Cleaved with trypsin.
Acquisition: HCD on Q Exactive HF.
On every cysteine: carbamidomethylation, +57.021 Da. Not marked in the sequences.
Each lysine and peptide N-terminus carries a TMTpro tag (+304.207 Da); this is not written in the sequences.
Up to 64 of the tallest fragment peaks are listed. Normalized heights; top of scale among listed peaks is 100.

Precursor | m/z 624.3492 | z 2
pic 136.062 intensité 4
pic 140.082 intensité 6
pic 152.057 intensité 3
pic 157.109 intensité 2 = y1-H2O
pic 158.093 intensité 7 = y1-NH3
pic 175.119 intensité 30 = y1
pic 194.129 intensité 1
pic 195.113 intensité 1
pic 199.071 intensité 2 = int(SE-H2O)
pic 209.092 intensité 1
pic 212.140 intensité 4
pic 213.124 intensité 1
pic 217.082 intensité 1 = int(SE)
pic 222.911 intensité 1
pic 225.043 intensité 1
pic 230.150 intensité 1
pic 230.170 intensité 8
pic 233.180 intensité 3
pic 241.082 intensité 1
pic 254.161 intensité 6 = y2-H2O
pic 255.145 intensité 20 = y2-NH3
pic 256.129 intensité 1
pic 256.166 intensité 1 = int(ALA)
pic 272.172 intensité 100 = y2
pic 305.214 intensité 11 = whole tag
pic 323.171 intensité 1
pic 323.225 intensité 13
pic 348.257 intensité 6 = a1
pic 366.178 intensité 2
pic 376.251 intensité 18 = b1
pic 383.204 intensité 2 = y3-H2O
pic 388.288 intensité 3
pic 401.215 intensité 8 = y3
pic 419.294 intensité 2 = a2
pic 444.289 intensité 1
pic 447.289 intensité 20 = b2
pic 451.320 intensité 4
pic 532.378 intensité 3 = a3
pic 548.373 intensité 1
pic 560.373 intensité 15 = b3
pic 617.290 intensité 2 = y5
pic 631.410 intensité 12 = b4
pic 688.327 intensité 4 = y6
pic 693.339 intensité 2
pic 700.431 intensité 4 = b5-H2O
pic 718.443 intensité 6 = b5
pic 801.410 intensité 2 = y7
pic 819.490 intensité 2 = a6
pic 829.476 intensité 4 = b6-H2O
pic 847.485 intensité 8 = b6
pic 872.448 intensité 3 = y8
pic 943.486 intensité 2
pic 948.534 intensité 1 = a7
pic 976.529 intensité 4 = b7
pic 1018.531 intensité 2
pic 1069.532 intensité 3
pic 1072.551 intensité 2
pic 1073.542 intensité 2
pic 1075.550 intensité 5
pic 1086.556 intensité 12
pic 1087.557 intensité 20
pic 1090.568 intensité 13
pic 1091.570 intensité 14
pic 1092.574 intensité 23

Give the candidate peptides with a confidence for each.
AALASEEPR (confidence 99%)

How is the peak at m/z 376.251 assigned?
The peak at m/z 376.251 belongs to b1, i.e. the first residue (A), charge 1+.

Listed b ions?
b1, b2, b3, b4, b5, b6 and b7.